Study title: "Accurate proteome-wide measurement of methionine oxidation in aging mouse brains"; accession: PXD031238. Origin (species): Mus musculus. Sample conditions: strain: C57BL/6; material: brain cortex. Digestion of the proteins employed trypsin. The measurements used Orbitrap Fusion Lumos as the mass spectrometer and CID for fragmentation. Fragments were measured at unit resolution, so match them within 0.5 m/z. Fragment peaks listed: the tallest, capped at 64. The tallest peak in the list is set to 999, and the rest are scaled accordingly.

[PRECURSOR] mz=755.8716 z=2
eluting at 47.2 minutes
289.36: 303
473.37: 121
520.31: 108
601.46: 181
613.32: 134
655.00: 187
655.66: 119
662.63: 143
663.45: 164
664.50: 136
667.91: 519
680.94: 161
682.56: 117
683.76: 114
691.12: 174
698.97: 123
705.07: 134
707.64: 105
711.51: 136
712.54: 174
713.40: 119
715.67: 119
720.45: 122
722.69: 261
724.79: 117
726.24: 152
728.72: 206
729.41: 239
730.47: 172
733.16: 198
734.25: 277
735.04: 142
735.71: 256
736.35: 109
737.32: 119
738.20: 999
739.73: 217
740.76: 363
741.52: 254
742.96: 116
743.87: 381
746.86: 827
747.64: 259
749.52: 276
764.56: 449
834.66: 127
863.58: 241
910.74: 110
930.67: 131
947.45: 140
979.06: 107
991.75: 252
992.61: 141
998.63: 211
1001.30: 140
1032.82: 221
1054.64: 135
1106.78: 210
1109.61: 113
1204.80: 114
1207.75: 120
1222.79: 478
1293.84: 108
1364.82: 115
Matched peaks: y3 289.36; y5 473.37; b5 520.31; y6 601.46; y12 2+ 655.00; b7-H2O 729.41; prec-H2O 2+ 746.86; y7 764.56; y8 863.58; y9 991.75; y9 isotope 992.61; y10 1106.78; b10 1109.61; b11-H2O 1204.80; y11 1207.75; b11 1222.79; b12 1293.84; b13 1364.82
Sequences that fit:
1. N(+0.98)STTDQVYQAIAAK (0.95)
Elemental formula: C64H103N17O25
Monoisotopic mass: 1509.7311 Da
Share of listed intensity explained: 32%
Bonds covered: 12 of 13
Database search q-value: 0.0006
Neutral mass: 1509.729 Da
Order taken from the database: N1-S2